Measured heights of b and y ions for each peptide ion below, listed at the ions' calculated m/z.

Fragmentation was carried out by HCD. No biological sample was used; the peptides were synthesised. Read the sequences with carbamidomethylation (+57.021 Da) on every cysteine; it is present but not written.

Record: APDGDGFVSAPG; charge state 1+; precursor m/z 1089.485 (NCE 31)
    169.097 = 7 [b2]
    173.092 = 27 [y2]
    244.129 = 7 [y3]
    284.124 = 8 [b3]
    341.146 = 8 [b4]
    456.173 = 56 [b5]
    513.194 = 23 [b6]
    660.262 = 100 [b7]
    759.331 = 63 [b8]
    846.363 = 52 [b9]
    917.400 = 69 [b10]

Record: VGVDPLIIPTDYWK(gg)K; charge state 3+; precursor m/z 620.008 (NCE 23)
    147.113 = 2 [y1]
    157.097 = 5 [b2]
    256.166 = 4 [b3]
    369.700 = 2 [y4^2]
    371.193 = 12 [b4]
    389.251 = 2 [y2]
    427.214 = 2 [y5^2]
    526.264 = 100 [y7^2]
    575.330 = 5 [y3]
    581.329 = 12 [b6]
    582.806 = 19 [y8^2]
    694.413 = 53 [b7]
    738.393 = 4 [y4]
    744.417 = 21 [y11^2]
    801.930 = 11 [y12^2]
    807.497 = 23 [b8]
    851.464 = 5 [y13^2]
    853.420 = 5 [y5]
    879.975 = 12 [y14^2]
    954.468 = 5 [y6]
    1051.521 = 47 [y7]
    1120.625 = 2 [b11]
    1164.605 = 5 [y8]
    1277.689 = 1 [y9]

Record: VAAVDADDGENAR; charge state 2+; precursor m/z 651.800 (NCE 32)
    171.113 = 72 [b2]
    175.119 = 5 [y1]
    242.150 = 75 [b3]
    246.156 = 2 [y2]
    341.218 = 5 [b4]
    360.199 = 6 [y3]
    456.245 = 3 [b5]
    489.242 = 2 [y4]
    531.228 = 3 [y10^2]
    546.263 = 29 [y5]
    661.290 = 24 [y6]
    776.317 = 28 [y7]
    847.354 = 41 [y8]
    962.381 = 100 [y9]
    1061.449 = 27 [y10]
    1132.487 = 26 [y11]
    1203.524 = 7 [y12]

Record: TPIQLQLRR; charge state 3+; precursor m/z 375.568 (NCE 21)
    175.119 = 2 [y1]
    199.108 = 8 [b2]
    343.227 = 10 [y5^2]
    407.256 = 50 [y6^2]
    463.798 = 100 [y7^2]
    512.325 = 90 [y8^2]

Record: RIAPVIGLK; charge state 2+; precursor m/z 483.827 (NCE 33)
    147.113 = 53 [y1]
    219.645 = 2 [b4^2]
    260.197 = 15 [y2]
    269.179 = 4 [b5^2]
    270.192 = 2 [b2]
    317.218 = 29 [y3]
    325.721 = 5 [b6^2]
    341.230 = 11 [b3]
    354.232 = 8 [b7^2]
    430.302 = 12 [y4]
    438.282 = 2 [b4]
    537.351 = 66 [b5]
    650.435 = 25 [b6]
    707.456 = 100 [b7]
    810.545 = 3 [y8]
    820.540 = 32 [b8]

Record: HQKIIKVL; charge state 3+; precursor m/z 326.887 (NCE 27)
    132.102 = 56 [y1]
    197.614 = 4 [b3^2]
    231.170 = 14 [y2]
    236.678 = 4 [y4^2]
    254.156 = 43 [b4^2]
    266.125 = 100 [b2]
    293.220 = 12 [y5^2]
    310.698 = 8 [b5^2]
    359.265 = 50 [y3]
    374.745 = 65 [b6^2]
    394.220 = 59 [b3]
    421.297 = 1 [y7^2]
    424.279 = 44 [b7^2]
    472.349 = 54 [y4]
    507.304 = 21 [b4]
    585.433 = 4 [y5]
    620.388 = 31 [b5]
    748.483 = 5 [b6]

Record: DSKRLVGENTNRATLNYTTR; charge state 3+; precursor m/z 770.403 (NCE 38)
    175.119 = 100 [y1]
    244.135 = 4 [b4^2]
    276.167 = 12 [y2]
    377.214 = 15 [y3]
    487.262 = 19 [b4]
    500.265 = 8 [b9^2]
    540.278 = 19 [y4]
    548.299 = 8 [y9^2]
    600.346 = 8 [b5]
    605.320 = 12 [y10^2]
    654.321 = 31 [y5]
    655.844 = 4 [y11^2]
    685.860 = 12 [b12^2]
    699.415 = 12 [b6]
    712.866 = 42 [y12^2]
    767.405 = 31 [y6]
    771.903 = 12 [b14^2]
    805.898 = 62 [y14^2]
    828.445 = 19 [b15^2]
    855.432 = 50 [y15^2]
    868.452 = 38 [y7]
    885.479 = 69 [b8]
    911.974 = 58 [y16^2]
    939.489 = 50 [y8]
    966.998 = 8 [b17^2]
    999.522 = 8 [b9]
    1017.522 = 4 [b18^2]
    1214.612 = 4 [b11]